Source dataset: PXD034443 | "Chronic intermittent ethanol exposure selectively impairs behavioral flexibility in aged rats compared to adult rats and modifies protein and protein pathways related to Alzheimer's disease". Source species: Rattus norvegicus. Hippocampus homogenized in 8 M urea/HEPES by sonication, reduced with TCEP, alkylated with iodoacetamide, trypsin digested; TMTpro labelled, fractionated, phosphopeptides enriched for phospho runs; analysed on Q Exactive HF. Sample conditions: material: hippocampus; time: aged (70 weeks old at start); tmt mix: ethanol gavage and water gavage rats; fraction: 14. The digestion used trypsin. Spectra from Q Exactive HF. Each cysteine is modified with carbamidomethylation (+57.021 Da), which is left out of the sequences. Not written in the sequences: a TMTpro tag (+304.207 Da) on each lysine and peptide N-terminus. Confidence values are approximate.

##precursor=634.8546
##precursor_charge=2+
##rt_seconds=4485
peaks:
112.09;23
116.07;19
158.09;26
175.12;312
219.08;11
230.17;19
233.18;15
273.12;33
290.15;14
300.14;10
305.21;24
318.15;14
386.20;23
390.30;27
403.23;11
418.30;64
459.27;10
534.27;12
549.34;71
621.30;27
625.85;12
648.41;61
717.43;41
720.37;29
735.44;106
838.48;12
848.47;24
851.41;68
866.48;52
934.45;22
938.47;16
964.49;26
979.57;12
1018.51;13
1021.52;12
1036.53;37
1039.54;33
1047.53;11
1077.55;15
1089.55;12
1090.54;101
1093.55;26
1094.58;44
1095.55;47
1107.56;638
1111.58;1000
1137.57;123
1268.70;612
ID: LMVSMLDR
Match confidence: confident
Molecular formula: C48[13C]7H98N12[15N]2O15S2
Intensity explained: 43%
Bond coverage: 7 of 7
Measured neutral mass: 1267.695 Da
Peak identities: 1268.70 (precursor), 175.12 (y1), 735.44 (b4), 549.34 (b2), 851.41 (y7), 418.30 (b1), 648.41 (b3), 866.48 (b5), 717.43 (b4-H2O), 273.12 (y2-NH3), 720.37 (y6), 390.30 (a1), 621.30 (y5), 158.09 (y1-NH3), 848.47 (b5-H2O), 305.21 (cleaved tag), 386.20 (y3-NH3), 112.09 (imm(R-NH3)), 290.15 (y2), 318.15 (MVS internal), 534.27 (y4), 625.85 (precursor-H2O++), 838.48 (a5), 979.57 (b6), 403.23 (y3), 300.14 (MVS-H2O internal)